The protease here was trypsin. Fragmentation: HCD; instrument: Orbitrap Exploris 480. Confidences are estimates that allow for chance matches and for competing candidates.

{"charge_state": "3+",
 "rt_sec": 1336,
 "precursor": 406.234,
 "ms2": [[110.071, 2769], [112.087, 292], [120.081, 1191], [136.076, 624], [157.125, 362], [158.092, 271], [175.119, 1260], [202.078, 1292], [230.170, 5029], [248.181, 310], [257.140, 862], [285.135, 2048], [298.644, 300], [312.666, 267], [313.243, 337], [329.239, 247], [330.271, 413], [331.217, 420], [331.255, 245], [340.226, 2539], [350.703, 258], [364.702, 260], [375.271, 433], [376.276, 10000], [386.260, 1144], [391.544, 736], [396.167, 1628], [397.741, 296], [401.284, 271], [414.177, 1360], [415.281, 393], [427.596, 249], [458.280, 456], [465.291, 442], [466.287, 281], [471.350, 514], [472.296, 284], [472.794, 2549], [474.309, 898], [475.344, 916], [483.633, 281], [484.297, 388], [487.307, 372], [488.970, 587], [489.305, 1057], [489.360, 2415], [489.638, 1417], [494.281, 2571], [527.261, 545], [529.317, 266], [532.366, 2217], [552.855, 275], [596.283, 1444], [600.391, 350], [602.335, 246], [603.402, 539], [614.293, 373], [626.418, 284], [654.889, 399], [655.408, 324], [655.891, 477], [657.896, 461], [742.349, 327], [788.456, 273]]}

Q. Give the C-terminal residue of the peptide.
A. Lysine, symbol K.

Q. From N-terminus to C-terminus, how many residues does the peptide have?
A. It contains 9 residues.

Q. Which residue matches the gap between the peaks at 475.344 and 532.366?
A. gap=57.022; residue=glycine (G); residue mass=57.021

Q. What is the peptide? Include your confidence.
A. HFEISAGVK(tmt) [confident, 99%]

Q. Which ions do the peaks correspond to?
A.
m/z 376.276: y1
m/z 475.344: y2
m/z 532.366: y3
m/z 603.402: y4
m/z 285.135: b2
m/z 414.177: b3
m/z 527.261: b4
m/z 614.293: b5
m/z 742.349: b7
m/z 396.167: b3-H2O
m/z 596.283: b5-H2O
m/z 298.644: b5-H2O(2+)
m/z 257.140: a2
m/z 110.071: immonium H
m/z 120.081: immonium F
m/z 230.170: cleaved tag

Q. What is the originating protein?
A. TonB-dependent receptor (EU348_08880, A0A411DLW0, Chryseobacterium indologenes), residues 652 to 660.

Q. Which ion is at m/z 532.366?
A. Ion: y3. m/z: 532.366. Corresponds to the last 3 residues (GVK), charge 1+.